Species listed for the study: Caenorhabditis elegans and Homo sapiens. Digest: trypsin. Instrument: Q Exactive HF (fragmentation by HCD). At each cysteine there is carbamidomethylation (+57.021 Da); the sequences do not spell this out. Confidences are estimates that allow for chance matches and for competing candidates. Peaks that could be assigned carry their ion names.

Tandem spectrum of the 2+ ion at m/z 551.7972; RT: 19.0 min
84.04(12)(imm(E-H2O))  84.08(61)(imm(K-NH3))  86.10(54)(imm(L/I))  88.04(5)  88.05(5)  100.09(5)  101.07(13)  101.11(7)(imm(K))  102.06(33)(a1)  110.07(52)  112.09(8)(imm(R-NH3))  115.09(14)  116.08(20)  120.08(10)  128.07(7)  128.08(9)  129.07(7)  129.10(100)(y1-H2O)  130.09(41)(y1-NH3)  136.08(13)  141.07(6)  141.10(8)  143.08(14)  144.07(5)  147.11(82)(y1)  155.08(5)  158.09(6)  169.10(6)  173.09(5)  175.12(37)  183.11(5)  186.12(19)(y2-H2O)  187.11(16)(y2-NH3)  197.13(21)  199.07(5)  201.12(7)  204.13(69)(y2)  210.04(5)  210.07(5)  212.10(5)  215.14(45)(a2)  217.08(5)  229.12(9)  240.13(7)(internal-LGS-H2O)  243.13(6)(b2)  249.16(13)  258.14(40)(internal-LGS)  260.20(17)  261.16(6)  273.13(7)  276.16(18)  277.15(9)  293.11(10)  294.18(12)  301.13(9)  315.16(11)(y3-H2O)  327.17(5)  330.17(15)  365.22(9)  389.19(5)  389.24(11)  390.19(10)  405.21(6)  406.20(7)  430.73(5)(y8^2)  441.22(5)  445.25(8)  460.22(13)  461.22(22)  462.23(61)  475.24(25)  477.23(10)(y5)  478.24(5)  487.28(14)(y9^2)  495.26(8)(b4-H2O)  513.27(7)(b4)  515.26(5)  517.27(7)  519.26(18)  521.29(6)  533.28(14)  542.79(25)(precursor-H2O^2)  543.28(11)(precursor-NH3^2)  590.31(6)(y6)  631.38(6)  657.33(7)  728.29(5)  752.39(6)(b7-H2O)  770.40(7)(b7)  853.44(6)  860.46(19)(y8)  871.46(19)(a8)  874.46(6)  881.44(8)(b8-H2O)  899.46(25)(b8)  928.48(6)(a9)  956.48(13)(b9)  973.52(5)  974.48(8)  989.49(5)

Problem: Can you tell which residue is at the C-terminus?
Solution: It is lysine (K).

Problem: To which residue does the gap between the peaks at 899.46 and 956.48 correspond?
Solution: A residue mass of 57.02, that of glycine (G), matches the observed gap of 57.02.

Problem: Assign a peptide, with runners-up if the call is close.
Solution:
* EINRLGSEGK, probability 0.99

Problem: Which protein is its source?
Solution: LiPid Depleted (lpd-9, Q22641, Caenorhabditis elegans), residues 32 to 41.

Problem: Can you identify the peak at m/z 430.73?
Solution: The annotation at m/z 430.73 is y8^2, which stands for the last 8 residues (NRLGSEGK), charge 2+.

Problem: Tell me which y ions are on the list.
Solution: y1, y2, y5, y6, y8 and y9.